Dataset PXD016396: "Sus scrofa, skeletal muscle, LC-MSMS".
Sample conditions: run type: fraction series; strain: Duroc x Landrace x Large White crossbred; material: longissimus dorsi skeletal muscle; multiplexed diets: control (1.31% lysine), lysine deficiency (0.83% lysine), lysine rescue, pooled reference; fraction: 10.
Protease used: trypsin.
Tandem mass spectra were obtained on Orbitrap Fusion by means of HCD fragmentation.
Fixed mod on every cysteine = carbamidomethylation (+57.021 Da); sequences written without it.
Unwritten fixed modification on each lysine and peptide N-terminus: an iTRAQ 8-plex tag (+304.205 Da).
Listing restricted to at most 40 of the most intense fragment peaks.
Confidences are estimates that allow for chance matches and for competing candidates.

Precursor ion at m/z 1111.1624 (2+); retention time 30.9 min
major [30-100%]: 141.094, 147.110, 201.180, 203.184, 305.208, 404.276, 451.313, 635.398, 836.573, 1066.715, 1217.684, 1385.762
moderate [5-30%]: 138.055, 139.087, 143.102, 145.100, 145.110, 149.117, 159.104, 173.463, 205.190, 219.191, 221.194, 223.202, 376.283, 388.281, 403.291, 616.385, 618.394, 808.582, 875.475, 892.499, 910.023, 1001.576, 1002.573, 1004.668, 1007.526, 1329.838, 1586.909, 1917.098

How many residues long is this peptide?
The peptide has 12 residues.

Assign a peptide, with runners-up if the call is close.
1. VKPAPIDQEPSK | confident, 99%

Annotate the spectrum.
635.40  y3
836.57  b2
404.28  b1
451.31  y1
1385.76  y10
1217.68  y8
1004.67  b4
808.58  a2
1329.84  b7
892.50  y5
875.48  y5-17
1007.53  y6
376.28  a1
1586.91  b9